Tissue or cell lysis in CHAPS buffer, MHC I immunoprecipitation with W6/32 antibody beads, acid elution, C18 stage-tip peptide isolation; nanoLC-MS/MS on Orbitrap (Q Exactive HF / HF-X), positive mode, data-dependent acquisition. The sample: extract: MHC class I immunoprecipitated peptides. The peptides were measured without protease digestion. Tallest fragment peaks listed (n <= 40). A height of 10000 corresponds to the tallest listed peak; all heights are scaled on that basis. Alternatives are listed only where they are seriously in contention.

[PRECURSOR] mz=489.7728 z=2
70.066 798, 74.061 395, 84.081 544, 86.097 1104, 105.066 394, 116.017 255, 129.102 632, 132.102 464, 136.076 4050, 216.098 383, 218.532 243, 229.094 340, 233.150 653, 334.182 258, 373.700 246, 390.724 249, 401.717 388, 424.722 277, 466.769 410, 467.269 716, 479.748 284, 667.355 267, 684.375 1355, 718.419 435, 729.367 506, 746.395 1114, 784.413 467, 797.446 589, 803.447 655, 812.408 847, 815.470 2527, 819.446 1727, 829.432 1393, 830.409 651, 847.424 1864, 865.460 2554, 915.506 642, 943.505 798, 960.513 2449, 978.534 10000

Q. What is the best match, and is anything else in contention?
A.
* YPRKSNTL | 98%

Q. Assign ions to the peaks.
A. P immonium = 70.07, T immonium = 74.06, K-NH3 immonium = 84.08, L/I immonium = 86.10, y1 = 132.10, Y immonium = 136.08, y2 = 233.15, b6 2+ = 373.70, internal PRKSNT = 684.38, y6 = 718.42, b6-NH3 = 729.37, b6 = 746.40, y7 = 815.47, b7-H2O = 829.43, b7-NH3 = 830.41, precursor = 978.53

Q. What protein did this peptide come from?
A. Protein YIPF6 (YIPF6, Q96EC8), residues 78 to 85.

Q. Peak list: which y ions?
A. y1, y2, y6 and y7.

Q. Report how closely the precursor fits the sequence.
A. Theory gives m/z 489.7720; the error is then +1.7 ppm.